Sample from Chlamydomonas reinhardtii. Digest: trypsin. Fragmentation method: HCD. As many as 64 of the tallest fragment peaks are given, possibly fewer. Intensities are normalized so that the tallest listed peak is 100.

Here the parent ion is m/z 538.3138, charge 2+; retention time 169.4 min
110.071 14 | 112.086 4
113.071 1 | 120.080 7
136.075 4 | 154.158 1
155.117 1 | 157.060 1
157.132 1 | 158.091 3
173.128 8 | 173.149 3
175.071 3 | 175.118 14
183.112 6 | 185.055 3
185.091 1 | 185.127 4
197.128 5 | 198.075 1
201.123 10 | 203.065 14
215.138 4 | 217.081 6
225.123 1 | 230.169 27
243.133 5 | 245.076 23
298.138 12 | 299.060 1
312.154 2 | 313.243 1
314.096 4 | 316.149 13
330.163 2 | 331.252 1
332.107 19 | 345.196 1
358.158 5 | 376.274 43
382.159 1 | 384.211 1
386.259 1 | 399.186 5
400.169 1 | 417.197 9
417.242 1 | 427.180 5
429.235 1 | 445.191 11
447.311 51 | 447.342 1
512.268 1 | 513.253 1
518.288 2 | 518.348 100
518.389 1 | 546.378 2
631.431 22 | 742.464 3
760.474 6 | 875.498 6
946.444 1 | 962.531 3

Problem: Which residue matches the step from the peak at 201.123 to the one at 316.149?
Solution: A gap of 115.026 fits aspartate (D), residue mass 115.027.

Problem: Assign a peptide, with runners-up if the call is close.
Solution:
1. LSDEIAAK[TMT6plex] (prob. 0.99)

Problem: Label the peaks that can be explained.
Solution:
- y1+, 376.274
- y2+, 447.311
- y3+, 518.348
- y4+, 631.431
- y5+, 760.474
- y6+, 875.498
- y7+, 962.531
- b2+, 201.123
- b3+, 316.149
- b4+, 445.191
- y5-H2O+, 742.464
- b2-H2O+, 183.112
- b3-H2O+, 298.138
- b4-H2O+, 427.180
- a2+, 173.128
- a4+, 417.197
- int IA-CO, 157.132
- int SD-CO, 175.071
- int SD-H2O, 185.055
- int IA, 185.127
- int SD, 203.065
- int EI-CO, 215.138
- int DE-CO, 217.081
- int EI-H2O, 225.123
- int EI, 243.133
- int DE, 245.076
- int SDE-H2O, 314.096
- int SDE, 332.107
- int DEI, 358.158
- whole tag, 230.169

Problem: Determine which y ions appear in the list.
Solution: y1, y2, y3, y4, y5, y6 and y7.

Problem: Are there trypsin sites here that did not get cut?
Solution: No.

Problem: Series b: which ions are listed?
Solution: b2, b3 and b4.

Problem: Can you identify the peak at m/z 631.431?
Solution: Identity of m/z 631.431: y4+ - the last 4 residues (IAAK), charge 1+.